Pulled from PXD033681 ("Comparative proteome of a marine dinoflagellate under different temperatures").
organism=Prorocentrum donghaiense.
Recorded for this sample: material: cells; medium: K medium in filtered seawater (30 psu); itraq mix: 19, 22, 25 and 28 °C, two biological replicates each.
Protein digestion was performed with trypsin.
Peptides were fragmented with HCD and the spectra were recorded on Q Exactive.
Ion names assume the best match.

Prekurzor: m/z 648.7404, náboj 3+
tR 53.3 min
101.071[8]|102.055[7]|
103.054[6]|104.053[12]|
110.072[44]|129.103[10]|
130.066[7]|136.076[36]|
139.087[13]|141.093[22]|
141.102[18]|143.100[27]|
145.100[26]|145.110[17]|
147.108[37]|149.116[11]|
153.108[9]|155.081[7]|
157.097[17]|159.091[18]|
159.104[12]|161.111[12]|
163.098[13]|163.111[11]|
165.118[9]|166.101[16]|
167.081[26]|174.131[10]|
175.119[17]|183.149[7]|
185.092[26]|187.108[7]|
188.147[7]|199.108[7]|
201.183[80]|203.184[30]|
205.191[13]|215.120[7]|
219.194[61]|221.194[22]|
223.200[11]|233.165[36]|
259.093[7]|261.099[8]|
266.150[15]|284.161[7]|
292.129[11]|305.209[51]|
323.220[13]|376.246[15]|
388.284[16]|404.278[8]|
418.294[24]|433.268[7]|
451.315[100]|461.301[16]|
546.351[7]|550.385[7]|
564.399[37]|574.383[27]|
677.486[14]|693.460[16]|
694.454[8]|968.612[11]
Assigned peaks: y1 (451.315) | y2 (564.399) | a2 (233.165) | b3 (693.460) | y3 (677.486) | y6 (968.612)
Proposed sequence: FLK(itraq8)PSVSGFLLK(itraq8) 0.65
Observed mass: 1943.199 Da